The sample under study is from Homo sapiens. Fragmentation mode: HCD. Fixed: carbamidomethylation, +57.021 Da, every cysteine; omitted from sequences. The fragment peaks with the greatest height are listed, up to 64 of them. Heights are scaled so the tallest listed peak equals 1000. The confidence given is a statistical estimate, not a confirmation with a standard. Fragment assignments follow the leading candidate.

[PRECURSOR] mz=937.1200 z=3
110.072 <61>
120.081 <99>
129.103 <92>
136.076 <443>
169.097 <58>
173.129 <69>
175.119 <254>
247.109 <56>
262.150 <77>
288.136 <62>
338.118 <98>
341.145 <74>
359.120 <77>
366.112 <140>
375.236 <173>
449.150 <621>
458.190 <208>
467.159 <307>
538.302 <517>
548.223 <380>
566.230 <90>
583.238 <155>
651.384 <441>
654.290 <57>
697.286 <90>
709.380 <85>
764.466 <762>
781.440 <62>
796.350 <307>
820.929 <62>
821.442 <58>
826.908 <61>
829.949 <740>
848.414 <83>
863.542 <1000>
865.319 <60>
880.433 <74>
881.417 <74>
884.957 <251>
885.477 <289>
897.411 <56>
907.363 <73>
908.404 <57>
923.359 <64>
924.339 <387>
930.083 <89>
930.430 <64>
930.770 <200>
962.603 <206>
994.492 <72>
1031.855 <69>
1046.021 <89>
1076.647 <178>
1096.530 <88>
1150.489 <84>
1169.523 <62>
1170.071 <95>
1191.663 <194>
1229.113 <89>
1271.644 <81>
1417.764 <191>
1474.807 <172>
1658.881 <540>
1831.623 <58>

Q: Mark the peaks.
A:
| m/z | ion |
|---|---|
| 175.12 | y(1) |
| 262.15 | y(2) |
| 375.24 | y(3) |
| 538.30 | y(4) |
| 651.38 | y(5) |
| 764.47 | y(6) |
| 863.54 | y(7) |
| 962.60 | y(8) |
| 1076.65 | y(9) |
| 1191.66 | y(10) |
| 1417.76 | y(12) |
| 709.38 | y(12)++ |
| 1474.81 | y(13) |
| 1658.88 | y(15) |
| 829.95 | y(15)++ |
| 366.11 | b(2) |
| 467.16 | b(3) |
| 566.23 | b(4) |
| 924.34 | b(7) |
| 820.93 | y(15)-H2O++ |
| 821.44 | y(15)-NH3++ |
| 884.96 | y(16)-H2O++ |
| 449.15 | b(3)-H2O |
| 548.22 | b(4)-H2O |
| 338.12 | a(2) |
| 359.12 | int DNE |
| 458.19 | int VDNE |
| 583.24 | int PSGPED |
| 136.08 | Imm-Y |

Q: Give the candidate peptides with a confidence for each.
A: [Acetyl]-CYTVDNEVQPSGPEDNVVIIYLSR
Estimated probability: 99%

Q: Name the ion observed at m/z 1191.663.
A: m/z 1191.663 represents y(10), namely the last 10 residues (DNVVIIYLSR), charge 1+.

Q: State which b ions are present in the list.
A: b2, b3, b4 and b7.

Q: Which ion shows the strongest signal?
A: Assignment for m/z 863.542: y(7), i.e. the last 7 residues (VIIYLSR), charge 1+.